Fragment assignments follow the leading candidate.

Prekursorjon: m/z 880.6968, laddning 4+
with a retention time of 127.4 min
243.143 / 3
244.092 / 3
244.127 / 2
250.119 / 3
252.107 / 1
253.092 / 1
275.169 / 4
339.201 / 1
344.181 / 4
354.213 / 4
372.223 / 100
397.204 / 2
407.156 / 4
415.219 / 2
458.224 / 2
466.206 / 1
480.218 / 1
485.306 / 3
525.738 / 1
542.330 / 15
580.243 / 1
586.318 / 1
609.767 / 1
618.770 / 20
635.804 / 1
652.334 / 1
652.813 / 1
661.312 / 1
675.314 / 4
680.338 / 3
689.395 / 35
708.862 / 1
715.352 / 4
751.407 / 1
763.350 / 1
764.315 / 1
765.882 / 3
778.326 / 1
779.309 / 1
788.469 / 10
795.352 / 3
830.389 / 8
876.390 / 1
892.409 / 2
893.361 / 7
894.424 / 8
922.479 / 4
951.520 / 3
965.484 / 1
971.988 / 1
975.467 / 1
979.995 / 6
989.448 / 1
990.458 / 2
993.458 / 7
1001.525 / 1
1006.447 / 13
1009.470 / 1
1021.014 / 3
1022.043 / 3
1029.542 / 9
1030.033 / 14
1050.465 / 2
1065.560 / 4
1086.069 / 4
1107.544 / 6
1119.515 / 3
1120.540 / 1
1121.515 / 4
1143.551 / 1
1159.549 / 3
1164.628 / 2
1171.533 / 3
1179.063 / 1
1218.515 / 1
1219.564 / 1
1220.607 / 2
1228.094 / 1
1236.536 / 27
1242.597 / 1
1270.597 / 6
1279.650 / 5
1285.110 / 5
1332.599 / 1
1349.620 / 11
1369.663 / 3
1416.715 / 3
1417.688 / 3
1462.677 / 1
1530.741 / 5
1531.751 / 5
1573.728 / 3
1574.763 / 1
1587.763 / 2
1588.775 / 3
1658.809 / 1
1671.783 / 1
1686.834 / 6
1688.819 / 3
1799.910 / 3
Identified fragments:
- 243.143: int. NK
- 244.092: int. GAD
- 252.107: int. NH
- 253.092: int. HD
- 275.169: y3
- 339.201: int. IPGA
- 344.181: b3
- 354.213: y4-H2O
- 372.223: y4
- 407.156: int. DYGA
- 458.224: b4
- 480.218: int. INHD
- 485.306: y5
- 525.738: b9++
- 542.330: y6
- 586.318: b5
- 609.767: b11-H2O++
- 618.770: b11++
- 675.314: b12++
- 689.395: y7
- 708.862: y13++
- 715.352: b6
- 765.882: y14++
- 788.469: y8
- 830.389: b7
- 922.479: y17++
- 951.520: y9
- 979.995: y18++
- 993.458: b8
- 1021.014: y19-NH3++
- 1029.542: y19++
- 1050.465: b9
- 1065.560: y10
- 1086.069: y20++
- 1121.515: b10
- 1164.628: y11
- 1218.515: b11-H2O
- 1219.564: b22-NH3++
- 1228.094: b22++
- 1236.536: b11
- 1279.650: y12
- 1285.110: b23++
- 1332.599: b12-NH3
- 1349.620: b12
- 1416.715: y13
- 1462.677: b13
- 1530.741: y14
- 1531.751: y28++
- 1574.763: b28++
- 1588.775: y29++
- 1658.809: b15-H2O
Hits: {"TEINKEDYGADLIVDSLINHDVNYVFGIPGAK": 0.99}
PTMs: none; Formula: C158H243N39O52; Precursor mass error: +0.3 ppm; Bonds covered: 25 of 31; Protein: Acetolactate synthase AlsS (alsS, A0AAX1K318); Location: 2-33; Organism: Streptococcus mutans

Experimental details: Taxon: Streptococcus mutans serotype C. Recorded for this sample: material: cytoplasmic membrane; medium: Terleckyj defined medium; genotype: srtA deletion. Cleaved with trypsin. Run on Q Exactive HF.